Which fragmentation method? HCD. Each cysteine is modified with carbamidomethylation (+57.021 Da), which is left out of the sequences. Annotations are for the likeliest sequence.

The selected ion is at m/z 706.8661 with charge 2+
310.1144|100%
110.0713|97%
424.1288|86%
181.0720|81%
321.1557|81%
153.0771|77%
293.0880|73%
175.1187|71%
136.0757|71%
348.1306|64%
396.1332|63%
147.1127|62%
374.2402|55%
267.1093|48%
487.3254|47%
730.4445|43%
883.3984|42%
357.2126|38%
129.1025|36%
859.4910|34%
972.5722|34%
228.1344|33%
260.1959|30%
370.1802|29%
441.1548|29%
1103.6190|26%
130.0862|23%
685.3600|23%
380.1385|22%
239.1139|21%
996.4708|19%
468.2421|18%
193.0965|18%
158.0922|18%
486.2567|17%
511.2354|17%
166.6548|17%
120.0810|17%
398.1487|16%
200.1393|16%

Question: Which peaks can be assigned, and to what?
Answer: 110.07: immonium H; 129.10: y1-H2O; 130.09: y1-NH3; 147.11: y1; 153.08: a1; 181.07: b1; 200.14: int. IN-CO; 228.13: int. IN; 260.20: y2; 310.11: b2; 357.21: y3-NH3; 374.24: y3; 441.15: b3; 487.33: y4; 730.44: y7; 859.49: y8; 972.57: y9; 1103.62: y10

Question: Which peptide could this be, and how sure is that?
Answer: (+43.01)-HEMIESGVINLK (prob. 0.99)

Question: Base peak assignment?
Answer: The peak at m/z 310.1144 is b2: the first 2 residues (HE), charge 1+.

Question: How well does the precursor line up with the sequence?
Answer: The theoretical m/z is 706.8638, which gives an error of +3.3 ppm.